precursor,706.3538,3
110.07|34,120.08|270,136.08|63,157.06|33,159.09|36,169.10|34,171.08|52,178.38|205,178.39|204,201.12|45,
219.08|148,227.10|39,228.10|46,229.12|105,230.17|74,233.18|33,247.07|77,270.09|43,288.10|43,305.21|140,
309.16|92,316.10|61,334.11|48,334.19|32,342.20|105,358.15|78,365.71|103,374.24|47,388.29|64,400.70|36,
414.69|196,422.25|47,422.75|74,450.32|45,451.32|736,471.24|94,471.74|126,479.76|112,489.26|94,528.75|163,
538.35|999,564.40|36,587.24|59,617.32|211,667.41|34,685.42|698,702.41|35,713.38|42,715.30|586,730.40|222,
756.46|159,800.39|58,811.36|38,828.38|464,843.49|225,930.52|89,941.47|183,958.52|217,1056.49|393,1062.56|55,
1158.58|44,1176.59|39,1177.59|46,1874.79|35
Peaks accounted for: immonium F 120.08, int. LD-CO 201.12, int. MS 219.08, int. LD 229.12, int. DM 247.07, cleaved tag 305.21, int. DMS-H2O 316.10, int. DMS 334.11, int. LLD 342.20, y5^2 422.25, y1 451.32, b2-H3PO4 489.26, y2 538.35, b2 587.24, b3-H3PO4 617.32, y3-H2O 667.41, y3 685.42, b3 715.30, b4-H3PO4 730.40, y4 756.46, a4 800.39, b4-NH3 811.36, b4 828.38, y5 843.49, y6 930.52, b5 941.47, b6-H3PO4 958.52, b6 1056.49, y8-H2O 1158.58, y8 1176.59, y8 13C 1177.59
Likeliest peptide: [+304.2071]-S[+79.9663]DQLLDMSSAFSK[+304.2071] (prob. 99%)
Theoretical neutral mass: 2116.0409 Da | Error: -0.6 ppm | Share of listed intensity explained: 73% | Protein: Vesicle-associated membrane protein 5 (Vamp5, Q9Z2P8) | Organism: Mus musculus | Neutral mass: 2116.040 Da

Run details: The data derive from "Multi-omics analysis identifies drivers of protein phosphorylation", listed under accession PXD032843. The sample derives from Mus musculus. Sample conditions: strain: Collaborative Cross strains (mixed in multiplex); material: kidney; treatment: fasted 6 hours; extract: Fe-NTA phosphopeptide enrichment; multiplexed samples: male and female mice of 58 Collaborative Cross strains plus pooled reference. Proteins were cut into peptides with trypsin. Fragmentation was carried out by HCD.